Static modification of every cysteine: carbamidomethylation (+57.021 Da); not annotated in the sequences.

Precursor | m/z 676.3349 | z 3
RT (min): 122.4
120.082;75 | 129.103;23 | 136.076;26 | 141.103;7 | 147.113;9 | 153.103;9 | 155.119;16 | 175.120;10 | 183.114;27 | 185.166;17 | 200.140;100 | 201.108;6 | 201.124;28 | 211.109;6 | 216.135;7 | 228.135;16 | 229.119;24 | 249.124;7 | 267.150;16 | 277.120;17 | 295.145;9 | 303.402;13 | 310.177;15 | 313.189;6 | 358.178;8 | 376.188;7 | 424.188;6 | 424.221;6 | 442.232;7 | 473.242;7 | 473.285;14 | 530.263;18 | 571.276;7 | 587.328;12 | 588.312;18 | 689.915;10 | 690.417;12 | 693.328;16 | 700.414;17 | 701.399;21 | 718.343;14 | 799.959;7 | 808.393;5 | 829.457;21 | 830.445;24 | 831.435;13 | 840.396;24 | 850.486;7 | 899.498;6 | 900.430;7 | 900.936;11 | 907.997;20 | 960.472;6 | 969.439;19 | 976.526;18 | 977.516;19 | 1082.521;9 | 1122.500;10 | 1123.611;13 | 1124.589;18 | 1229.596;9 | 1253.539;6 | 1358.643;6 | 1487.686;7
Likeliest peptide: NLPSKEEFLEFYGYYK (confidence 99%)
Modifications: none
Molecular formula: C98H135N19O28
Explained intensity: 45%
Source protein: Acyl-CoA binding protein 6, isoform A (Acbp6, Q9VS21)
Observed mass: 2025.983 Da
Stretches of unproven order: N1-L2, P3-S4
Fragment assignments: 200.14 = a2, 120.08 = immonium F, 136.08 = immonium Y, 840.40 = y6, 129.10 = y1-H2O, 969.44 = y7, 530.26 = y4, 693.33 = y5, 228.14 = b2, 310.18 = y2, 718.34 = internal PSKEEF, 900.94 = y14 2+ iso1, 1229.60 = y9, 147.11 = y1, 1082.52 = y8, 571.28 = internal PSKEE, 1487.69 = y11, 900.43 = y14 2+, 442.23 = internal PSKE, 473.24 = y3, 313.19 = internal PSK, 1358.64 = y10, 211.11 = b2-NH3, 808.39 = y12 2+

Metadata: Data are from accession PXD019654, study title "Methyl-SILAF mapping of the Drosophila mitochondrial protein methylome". Origin (species): Drosophila melanogaster. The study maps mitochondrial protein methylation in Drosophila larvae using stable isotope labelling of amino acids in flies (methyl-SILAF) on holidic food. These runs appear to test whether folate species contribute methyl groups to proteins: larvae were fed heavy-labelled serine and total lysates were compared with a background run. Enzyme used for proteolysis: trypsin. Fragmented by HCD.